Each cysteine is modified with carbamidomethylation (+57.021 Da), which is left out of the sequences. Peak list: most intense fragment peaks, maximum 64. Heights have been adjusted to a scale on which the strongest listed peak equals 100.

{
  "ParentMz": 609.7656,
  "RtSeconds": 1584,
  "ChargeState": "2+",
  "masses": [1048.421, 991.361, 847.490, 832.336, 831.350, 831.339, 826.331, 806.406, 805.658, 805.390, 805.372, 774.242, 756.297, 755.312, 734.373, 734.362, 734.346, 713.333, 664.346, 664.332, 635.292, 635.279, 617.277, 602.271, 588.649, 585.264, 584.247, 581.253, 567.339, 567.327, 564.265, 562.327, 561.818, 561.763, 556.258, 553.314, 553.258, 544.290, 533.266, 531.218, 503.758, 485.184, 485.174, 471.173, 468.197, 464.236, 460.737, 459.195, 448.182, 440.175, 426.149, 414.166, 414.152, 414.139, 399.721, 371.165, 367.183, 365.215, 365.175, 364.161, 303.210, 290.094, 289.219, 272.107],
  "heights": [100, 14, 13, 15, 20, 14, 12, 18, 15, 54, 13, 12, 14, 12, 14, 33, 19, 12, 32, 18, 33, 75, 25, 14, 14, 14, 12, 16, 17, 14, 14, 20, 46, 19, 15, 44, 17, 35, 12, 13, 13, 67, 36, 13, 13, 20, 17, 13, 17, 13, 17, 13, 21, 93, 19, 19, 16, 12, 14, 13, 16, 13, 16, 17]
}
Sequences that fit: {"GIY[+79.9663]AVGDVCGK": "confident"}
Calculated mass: 1217.5152 Da | Intensity explained: 34% | Bond coverage: 7 of 10 | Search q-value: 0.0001 | Protein match: Glutathione reductase, mitochondrial (GSR, P00390) | Protein positions: 369-379 | Species: Homo sapiens | Measured neutral mass: 1217.517 Da
Fragment assignments: 364.161 y3 | 635.279 y6 | 734.346 y7 | 805.390 y8 | 1048.421 y9 | 581.253 y10++ | 414.139 b3 | 485.184 b4 | 584.247 b5 | 756.297 b7 | 617.277 y6-H2O

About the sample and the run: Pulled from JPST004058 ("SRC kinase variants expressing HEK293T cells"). Taxon: Homo sapiens. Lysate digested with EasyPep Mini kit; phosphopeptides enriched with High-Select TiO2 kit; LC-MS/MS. The sample: strain: HEK293T; material: cell lysate; extract: TiO2 phosphopeptide enrichment. The proteins were cleaved with trypsin.